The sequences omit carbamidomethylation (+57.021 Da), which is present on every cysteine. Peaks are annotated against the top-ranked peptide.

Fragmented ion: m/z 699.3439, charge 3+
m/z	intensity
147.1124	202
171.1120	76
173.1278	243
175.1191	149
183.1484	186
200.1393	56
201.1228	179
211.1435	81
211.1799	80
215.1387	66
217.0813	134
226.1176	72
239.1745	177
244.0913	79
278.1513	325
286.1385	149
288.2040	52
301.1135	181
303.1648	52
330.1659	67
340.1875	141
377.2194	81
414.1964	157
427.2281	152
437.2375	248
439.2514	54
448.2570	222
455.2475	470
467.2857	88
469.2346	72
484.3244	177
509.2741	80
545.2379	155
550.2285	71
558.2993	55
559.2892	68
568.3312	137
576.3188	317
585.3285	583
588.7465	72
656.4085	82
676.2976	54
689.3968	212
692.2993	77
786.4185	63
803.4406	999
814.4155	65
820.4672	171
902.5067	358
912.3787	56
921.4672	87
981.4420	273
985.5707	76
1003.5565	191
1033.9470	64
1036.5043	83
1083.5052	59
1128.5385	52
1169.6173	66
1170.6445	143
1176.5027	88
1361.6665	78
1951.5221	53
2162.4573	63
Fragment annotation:
m/z 147.1124: y1+
m/z 171.1120: b2+
m/z 173.1278: internal-TV-CO
m/z 201.1228: internal-TV
m/z 217.0813: internal-TN[+0.9840]
m/z 244.0913: internal-DQ
m/z 278.1513: y2+
m/z 286.1385: b3+
m/z 301.1135: internal-GDQ
m/z 377.2194: y3+
m/z 414.1964: b4+
m/z 427.2281: internal-NLQA
m/z 448.2570: y4+
m/z 545.2379: b5+
m/z 559.2892: y5-NH3+
m/z 576.3188: y5+
m/z 689.3968: y6+
m/z 692.2993: b6+
m/z 786.4185: y7-NH3+
m/z 803.4406: y7+
m/z 902.5067: y8+
m/z 1003.5565: y9+
m/z 1176.5027: b11-H2O+
Candidates:
  LGDQMFTN[+0.9840]GQTVNLQAVMK: 90%
  LGDQMFTNGQ[+0.9840]TVNLQAVMK: 5%
Mass error: +1.0 ppm
Share of listed intensity explained: 49%
Backbone bonds with an ion: 14 of 18
Source protein: DNA-directed RNA polymerase I subunit RPA1 (POLR1A, O95602)
Protein positions: 315-333
Taxon: Homo sapiens
Observed mass: 2095.010 Da

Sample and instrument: The sample originates from Homo sapiens. Recorded for this sample: strain: K562; treatment: none (nuclear proteome); extract: nuclear extract, FASP digest; method: label-free, SAX fractionation; fraction: SAX pH 8. Proteins were digested with trypsin. Frag. method: HCD.